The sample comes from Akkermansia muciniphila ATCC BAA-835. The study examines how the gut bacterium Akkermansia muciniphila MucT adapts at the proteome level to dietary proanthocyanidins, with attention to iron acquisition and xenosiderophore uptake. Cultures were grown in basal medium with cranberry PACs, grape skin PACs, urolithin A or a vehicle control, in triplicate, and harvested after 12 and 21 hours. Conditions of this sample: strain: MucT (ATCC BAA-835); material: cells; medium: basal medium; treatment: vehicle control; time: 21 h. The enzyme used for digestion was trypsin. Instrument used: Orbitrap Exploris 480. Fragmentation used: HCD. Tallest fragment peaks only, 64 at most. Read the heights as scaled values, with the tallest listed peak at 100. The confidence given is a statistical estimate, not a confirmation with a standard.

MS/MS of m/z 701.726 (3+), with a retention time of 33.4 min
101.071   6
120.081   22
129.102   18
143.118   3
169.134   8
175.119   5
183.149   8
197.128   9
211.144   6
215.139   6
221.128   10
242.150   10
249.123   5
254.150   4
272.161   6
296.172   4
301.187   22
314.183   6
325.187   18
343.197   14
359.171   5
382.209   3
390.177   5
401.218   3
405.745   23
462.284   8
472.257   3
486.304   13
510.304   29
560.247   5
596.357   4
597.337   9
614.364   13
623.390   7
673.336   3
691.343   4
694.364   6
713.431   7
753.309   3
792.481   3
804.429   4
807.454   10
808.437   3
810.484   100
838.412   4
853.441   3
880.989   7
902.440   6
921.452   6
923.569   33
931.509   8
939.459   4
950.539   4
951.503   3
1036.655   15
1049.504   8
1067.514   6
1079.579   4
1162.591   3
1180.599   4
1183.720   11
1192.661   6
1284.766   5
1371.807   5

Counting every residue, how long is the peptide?
Residue count: 21.

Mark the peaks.
101.071 a2+, 120.081 immonium F, 129.102 y1-H2O+, 169.134 internal PV-CO, 183.149 internal LP-CO, 197.128 internal PV, 211.144 internal LP, 215.139 internal IT, 221.128 internal TF-CO, 242.150 b3+, 249.123 internal TF, 254.150 internal GIT-H2O, 272.161 internal GIT, 301.187 y3+, 314.183 internal QGK, 325.187 b4-H2O+, 343.197 b4+, 382.209 internal PVQG, 390.177 internal FGGQ, 405.745 y8++, 462.284 y9++, 472.257 b5-H2O+, 486.304 y5+, 510.304 internal PVQGK, 597.337 y6-NH3+, 614.364 y6+, 713.431 y7+, 807.454 y16++, 810.484 y8+, 880.989 y17++, 902.440 b10-H2O+, 923.569 y9+, 931.509 y18++, 1036.655 y10+, 1049.504 b11-H2O+, 1067.514 b11+, 1162.591 b12-H2O+, 1180.599 b12+, 1183.720 y11+, 1284.766 y12+, 1371.807 y13+

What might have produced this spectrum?
AGITFGGQSTFILPVQGKPGK, 0.99

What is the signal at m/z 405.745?
The annotation at m/z 405.745 is y8++, which stands for the last 8 residues (PVQGKPGK), charge 2+.

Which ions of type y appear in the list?
y3, y5, y6, y7, y8, y9, y10, y11, y12, y13, y16, y17 and y18.

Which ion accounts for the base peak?
The peak at m/z 810.484 is y8+: the last 8 residues (PVQGKPGK), charge 1+.

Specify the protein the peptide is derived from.
Beta-glucanase (Amuc_0697, B2UPZ9), residues 318 to 338 (shared; other genes: 1).